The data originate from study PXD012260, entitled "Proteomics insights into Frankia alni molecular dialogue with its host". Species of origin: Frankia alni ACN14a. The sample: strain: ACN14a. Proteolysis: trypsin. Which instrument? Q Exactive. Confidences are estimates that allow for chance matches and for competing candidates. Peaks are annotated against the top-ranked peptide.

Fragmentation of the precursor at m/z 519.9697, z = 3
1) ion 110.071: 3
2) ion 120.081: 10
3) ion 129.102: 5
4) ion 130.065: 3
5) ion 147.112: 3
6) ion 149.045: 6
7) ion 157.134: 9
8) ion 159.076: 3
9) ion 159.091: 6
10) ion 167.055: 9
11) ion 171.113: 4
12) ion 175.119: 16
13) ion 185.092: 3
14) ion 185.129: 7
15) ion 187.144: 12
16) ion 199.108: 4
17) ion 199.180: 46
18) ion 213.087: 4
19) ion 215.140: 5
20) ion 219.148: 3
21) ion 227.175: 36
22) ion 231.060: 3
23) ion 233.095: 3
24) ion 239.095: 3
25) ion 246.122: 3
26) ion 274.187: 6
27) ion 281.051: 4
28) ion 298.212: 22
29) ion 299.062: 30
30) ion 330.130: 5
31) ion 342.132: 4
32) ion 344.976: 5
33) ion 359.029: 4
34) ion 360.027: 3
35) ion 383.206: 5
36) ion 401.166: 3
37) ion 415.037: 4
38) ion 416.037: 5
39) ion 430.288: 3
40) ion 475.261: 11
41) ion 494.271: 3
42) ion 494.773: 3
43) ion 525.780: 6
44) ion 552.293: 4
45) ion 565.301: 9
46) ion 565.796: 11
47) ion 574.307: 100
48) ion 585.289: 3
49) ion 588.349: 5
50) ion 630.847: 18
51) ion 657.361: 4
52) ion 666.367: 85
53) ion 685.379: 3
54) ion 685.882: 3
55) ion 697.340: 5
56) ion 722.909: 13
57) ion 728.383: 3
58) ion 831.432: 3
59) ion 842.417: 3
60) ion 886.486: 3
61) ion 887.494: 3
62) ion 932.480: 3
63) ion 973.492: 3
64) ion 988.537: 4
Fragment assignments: 175.119: y1; 430.288: y3; 475.261: y8(2+); 525.780: y9(2+); 574.307: y10(2+); 630.847: y11(2+); 666.367: y12(2+); 722.909: y13(2+); 227.175: b2; 298.212: b3; 831.432: y7-17; 932.480: y8-17; 565.301: y10-18(2+); 565.796: y10-17(2+); 657.361: y12-18(2+); 199.180: a2; 157.134: int(LA-28); 171.113: int(PT-28); 185.129: int(LA); 199.108: int(PT)
Candidate peptides:
#1 LLALPTTTTSEVRR: 99%
Chemical formula: C67H120N20O22 | Calculated monoisotopic mass: 1556.8886 Da | Cleavages seen: 8 of 13 | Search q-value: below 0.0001 | From protein: Uncharacterized protein (FRAAL0955, Q0RS44) | Location: 66-79 | Organism: Frankia alni | Stretches of unproven order: T7-E11, V12-R13